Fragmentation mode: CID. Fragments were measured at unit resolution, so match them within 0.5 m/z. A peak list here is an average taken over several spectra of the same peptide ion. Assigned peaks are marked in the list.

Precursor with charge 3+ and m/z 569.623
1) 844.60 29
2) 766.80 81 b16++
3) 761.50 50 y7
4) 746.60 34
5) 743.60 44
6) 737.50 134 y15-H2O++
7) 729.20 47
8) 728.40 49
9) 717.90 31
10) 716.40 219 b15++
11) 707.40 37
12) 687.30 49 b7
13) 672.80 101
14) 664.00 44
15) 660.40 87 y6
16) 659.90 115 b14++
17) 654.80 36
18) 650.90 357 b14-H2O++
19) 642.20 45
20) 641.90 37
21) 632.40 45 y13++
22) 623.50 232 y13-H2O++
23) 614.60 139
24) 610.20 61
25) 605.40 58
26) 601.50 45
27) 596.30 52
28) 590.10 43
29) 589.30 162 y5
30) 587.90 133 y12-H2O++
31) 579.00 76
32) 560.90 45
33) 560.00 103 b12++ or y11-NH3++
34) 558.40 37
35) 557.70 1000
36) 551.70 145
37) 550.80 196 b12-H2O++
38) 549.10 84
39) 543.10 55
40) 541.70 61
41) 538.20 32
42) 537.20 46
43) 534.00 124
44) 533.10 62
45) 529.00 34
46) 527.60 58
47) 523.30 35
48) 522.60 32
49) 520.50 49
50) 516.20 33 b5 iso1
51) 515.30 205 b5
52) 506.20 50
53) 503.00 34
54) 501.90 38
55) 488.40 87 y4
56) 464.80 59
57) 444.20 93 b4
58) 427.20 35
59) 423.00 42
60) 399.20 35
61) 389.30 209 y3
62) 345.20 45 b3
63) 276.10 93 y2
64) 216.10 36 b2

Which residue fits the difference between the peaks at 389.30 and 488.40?
Delta = 99.10; match: valine (V) (residue mass 99.07).

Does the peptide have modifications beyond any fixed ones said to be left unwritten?
No, there is none to report.

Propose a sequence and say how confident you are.
TNEVAGDGTTTATVLTR (0.99)